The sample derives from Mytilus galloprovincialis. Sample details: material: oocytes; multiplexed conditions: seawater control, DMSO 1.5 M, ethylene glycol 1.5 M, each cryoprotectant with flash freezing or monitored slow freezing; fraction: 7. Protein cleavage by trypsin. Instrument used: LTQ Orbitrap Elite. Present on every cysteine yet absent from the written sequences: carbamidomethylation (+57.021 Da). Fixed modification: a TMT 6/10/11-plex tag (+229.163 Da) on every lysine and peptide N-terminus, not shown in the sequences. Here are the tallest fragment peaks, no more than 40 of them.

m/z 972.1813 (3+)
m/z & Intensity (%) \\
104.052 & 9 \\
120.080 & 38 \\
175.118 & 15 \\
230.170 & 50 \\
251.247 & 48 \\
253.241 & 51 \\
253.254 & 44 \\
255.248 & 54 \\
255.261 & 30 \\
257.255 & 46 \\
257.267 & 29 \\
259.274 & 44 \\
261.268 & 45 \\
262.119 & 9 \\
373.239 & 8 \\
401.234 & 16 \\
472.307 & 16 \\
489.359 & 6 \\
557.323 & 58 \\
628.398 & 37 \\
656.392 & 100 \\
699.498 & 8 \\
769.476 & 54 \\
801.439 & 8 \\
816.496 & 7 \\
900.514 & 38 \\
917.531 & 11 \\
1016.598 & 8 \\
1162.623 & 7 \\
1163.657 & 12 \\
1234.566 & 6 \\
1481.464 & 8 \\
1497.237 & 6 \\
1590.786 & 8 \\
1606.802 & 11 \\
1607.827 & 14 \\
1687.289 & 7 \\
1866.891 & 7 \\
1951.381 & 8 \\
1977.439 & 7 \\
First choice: GNVGVIMFNFGEQEFVVNKGDR (highly likely, 90%)
Mods: only the fixed ones
Monoisotopic mass: 2913.5213 Da
Precursor mass error: +0.3 ppm
Share of listed intensity explained: 48%
Bonds covered: 9 of 21
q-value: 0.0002
Neutral mass: 2913.522 Da
Residues the ladder does not order: G1-N2, V3-G4, F8-E14, V17-D21
Ions assigned: M immonium 104.052; F immonium 120.080; y1 175.118; cleaved tag 230.170; a2 373.239; b2 401.234; a3 472.307; b4 557.323; a5 628.398; b5 656.392; b6 769.476; y5-NH3 801.439; b7 900.514; y6 917.531; y7 1016.598; y8 1163.657